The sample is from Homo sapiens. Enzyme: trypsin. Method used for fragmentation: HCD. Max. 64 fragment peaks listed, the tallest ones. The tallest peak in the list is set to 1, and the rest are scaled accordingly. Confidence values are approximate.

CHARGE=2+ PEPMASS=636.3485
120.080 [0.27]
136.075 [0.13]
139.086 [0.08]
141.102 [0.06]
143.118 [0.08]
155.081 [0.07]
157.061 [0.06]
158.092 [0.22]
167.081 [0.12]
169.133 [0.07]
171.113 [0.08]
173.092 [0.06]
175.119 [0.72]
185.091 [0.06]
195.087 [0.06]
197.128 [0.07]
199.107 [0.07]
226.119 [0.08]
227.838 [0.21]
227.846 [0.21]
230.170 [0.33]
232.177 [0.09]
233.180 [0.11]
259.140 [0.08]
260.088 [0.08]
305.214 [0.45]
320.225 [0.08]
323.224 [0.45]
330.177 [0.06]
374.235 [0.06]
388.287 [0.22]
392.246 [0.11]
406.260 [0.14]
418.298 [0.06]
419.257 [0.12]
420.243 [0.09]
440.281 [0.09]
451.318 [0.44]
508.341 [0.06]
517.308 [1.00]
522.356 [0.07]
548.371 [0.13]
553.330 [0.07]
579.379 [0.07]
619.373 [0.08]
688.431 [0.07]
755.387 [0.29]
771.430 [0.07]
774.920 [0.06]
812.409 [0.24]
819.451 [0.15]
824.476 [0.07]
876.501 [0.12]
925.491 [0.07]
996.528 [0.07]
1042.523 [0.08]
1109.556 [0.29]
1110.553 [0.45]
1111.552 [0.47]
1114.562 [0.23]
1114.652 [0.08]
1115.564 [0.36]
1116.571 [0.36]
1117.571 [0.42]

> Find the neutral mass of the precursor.
That works out to 1270.682 Da: (m/z − 1.00728) × 2.

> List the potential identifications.
[TMTpro]-TFSDGLATR
Confidence in the match: secure

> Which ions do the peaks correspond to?
  517.308 y5
  175.119 y1
  305.214 intact tag
  755.387 b4
  120.080 immonium F
  812.409 b5
  158.092 y1-17
  406.260 b1
  259.140 y2-17
  260.088 int SDG
  925.491 b6
  996.528 b7
  553.330 b2
  330.177 y3-17